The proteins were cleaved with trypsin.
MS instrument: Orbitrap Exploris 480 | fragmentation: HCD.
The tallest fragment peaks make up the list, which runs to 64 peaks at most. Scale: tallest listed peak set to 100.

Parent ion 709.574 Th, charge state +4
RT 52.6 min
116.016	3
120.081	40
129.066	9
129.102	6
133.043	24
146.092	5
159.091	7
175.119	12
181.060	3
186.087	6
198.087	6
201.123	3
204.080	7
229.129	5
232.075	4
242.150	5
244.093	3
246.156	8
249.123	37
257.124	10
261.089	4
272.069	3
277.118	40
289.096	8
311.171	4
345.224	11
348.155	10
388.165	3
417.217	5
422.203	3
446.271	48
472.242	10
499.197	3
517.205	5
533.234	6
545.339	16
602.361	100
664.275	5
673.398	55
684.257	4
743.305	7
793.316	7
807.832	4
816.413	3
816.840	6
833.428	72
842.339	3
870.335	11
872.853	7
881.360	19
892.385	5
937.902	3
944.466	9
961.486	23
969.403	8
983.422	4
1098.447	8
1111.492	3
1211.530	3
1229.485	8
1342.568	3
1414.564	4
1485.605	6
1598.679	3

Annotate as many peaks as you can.
Imm-F (120.081), int. AG (129.066), Imm-C(cam) (133.043), Imm-W (159.091), y1 (175.119), int. GQ (186.087), int. VT (201.123), int. C(cam)A-CO (204.080), y2-NH3 (229.129), int. C(cam)A (232.075), int. LQ (242.150), int. NE (244.093), y2 (246.156), a2 (249.123), int. AGQ (257.124), int. ME (261.089), b2 (277.118), int. QC(cam) (289.096), y3 (345.224), b3 (348.155), int. AGQM (388.165), y8²⁺ (417.217), y4 (446.271), y9-H2O²⁺ (472.242), b5 (533.234), y5 (545.339), y6 (602.361), b6 (664.275), y7 (673.398), b7 (793.316), b14-H2O²⁺ (807.832), b14²⁺ (816.840), y8 (833.428), b15-NH3²⁺ (872.853), b15²⁺ (881.360), b8 (892.385), b16²⁺ (937.902), y9-NH3 (944.466), y9 (961.486), b12-NH3 (1414.564)

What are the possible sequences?
FEAGQMEVWDHTSNELQC(cam)AGVTVAR [99%]

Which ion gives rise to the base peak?
m/z 602.361 is identified as y6, representing the last 6 residues (GVTVAR), charge 1+.

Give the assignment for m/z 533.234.
m/z 533.234 = b5; the first 5 residues (FEAGQ), charge 1+.